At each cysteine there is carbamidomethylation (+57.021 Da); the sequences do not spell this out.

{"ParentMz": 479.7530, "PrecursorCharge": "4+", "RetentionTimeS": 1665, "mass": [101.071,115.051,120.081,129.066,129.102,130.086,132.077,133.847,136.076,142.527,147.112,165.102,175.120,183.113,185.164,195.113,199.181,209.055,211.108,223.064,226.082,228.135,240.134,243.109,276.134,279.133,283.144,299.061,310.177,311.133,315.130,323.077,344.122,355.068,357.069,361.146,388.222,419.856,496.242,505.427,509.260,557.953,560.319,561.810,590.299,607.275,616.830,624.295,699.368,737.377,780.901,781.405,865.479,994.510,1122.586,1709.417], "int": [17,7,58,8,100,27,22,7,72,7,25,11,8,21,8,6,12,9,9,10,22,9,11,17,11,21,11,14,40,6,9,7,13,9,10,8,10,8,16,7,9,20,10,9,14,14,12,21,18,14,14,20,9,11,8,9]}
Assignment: LNQYFQKEKIQGEYK (99%)
Modified residues: none
Calculated monoisotopic mass: 1914.9840 Da
Intensity explained: 60%
Cleavages seen: 11 of 14
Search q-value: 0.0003
Taxon: Homo sapiens
Fragment assignments: 147.112 is y1 | 310.177 is y2 | 496.242 is y4 | 624.295 is y5 | 737.377 is y6 | 865.479 is y7 | 994.510 is y8 | 561.810 is y9++ | 699.368 is y11++ | 780.901 is y12++ | 228.135 is b2 | 129.102 is y1-H2O | 130.086 is y1-NH3 | 607.275 is y5-NH3 | 616.830 is y10-H2O++ | 211.108 is b2-NH3 | 243.109 is internal NQ | 276.134 is internal FQ | 315.130 is internal QGE | 101.071 is imm Q | 120.081 is imm F | 136.076 is imm Y | 781.405 is y12++ 13C

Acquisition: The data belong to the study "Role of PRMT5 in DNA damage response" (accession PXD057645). Species of origin: Homo sapiens. Proteolysis: trypsin. Spectra were recorded on Orbitrap Exploris 240 using HCD fragmentation.